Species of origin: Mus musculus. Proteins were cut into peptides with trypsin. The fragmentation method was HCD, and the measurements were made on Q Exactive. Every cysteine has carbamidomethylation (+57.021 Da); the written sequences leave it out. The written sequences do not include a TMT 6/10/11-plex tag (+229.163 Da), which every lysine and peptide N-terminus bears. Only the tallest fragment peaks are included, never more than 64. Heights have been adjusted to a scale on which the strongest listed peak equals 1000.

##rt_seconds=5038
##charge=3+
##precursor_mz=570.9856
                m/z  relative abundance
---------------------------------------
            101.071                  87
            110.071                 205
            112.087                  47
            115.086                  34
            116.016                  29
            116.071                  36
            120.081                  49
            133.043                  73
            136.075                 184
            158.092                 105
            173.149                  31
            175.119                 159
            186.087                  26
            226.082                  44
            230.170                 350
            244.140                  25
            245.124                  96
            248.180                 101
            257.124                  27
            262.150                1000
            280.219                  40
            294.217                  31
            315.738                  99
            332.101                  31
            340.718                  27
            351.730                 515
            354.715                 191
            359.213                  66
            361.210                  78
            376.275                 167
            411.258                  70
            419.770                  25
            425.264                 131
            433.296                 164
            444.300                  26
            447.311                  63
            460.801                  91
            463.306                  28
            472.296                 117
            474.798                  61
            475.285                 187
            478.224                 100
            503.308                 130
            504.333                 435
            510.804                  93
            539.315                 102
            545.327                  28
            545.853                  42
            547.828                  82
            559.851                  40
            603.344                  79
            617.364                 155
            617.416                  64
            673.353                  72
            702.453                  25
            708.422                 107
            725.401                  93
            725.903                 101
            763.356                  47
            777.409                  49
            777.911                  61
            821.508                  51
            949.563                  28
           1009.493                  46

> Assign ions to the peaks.
y1: 175.119
y2: 262.150
y4: 478.224
y7: 763.356
y9: 1009.493
b1++: 294.217
b2: 702.453
b2++: 351.730
b3++: 425.264
b4++: 474.798
b5++: 503.308
b6++: 559.851
b7++: 617.364
b9++: 725.401
y1-NH3: 158.092
y2-H2O: 244.140
y2-NH3: 245.124
immonium R-NH3: 112.087
immonium F: 120.081
intact tag: 230.170
b9++ M+1: 725.903

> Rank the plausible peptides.
1) KDFVGLDTDSR | 99%

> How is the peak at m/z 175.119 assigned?
For m/z 175.119, the assignment is y1: the last residue (R), charge 1+.